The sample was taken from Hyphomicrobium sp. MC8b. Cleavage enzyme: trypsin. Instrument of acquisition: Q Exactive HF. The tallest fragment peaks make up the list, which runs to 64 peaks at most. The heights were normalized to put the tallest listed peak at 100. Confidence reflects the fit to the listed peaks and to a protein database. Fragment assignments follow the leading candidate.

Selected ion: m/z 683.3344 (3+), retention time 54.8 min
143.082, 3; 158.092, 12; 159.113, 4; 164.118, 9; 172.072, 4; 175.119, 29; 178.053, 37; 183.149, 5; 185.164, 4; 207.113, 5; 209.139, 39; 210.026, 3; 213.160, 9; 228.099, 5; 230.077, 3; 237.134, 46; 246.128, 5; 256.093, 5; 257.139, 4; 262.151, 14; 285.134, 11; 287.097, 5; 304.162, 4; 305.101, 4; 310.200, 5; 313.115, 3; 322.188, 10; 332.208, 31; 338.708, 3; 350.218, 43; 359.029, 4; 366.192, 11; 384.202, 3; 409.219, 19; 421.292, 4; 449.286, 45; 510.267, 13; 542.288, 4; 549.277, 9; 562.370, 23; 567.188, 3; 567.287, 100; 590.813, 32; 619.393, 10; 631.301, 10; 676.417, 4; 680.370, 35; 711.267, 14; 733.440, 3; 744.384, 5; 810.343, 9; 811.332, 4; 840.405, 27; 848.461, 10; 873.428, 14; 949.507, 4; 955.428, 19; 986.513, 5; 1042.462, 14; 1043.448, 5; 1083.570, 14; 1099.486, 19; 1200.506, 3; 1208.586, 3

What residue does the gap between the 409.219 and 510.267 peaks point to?
Delta = 101.048; match: threonine (T) (residue mass 101.048).

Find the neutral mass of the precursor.
M = (m/z − 1.00728) × 3 = 2046.981 Da.

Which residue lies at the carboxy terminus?
Arginine, i.e. R.

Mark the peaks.
- 158.092: y1-NH3
- 172.072: internal GGG
- 175.119: y1
- 185.164: internal VI-CO
- 209.139: a2
- 213.160: internal VI
- 230.077: internal GGD
- 237.134: b2
- 287.097: internal GGGD
- 310.200: b6++
- 322.188: y2
- 332.208: b3-H2O
- 338.708: b7++
- 350.218: b3
- 409.219: y3
- 421.292: a4
- 449.286: b4
- 510.267: y4
- 549.277: y5-H2O
- 562.370: b5
- 567.287: y5
- 619.393: b6
- 676.417: b7
- 680.370: y6
- 733.440: b8
- 840.405: y7
- 848.461: b9
- 949.507: b10
- 955.428: y8
- 1042.462: y9
- 1099.486: y10
- 1208.586: b13

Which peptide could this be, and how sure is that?
HVIVIGGGDTGSDC(+57.02)IGTSFR, high

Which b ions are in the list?
b2, b3, b4, b5, b6, b7, b8, b9, b10 and b13.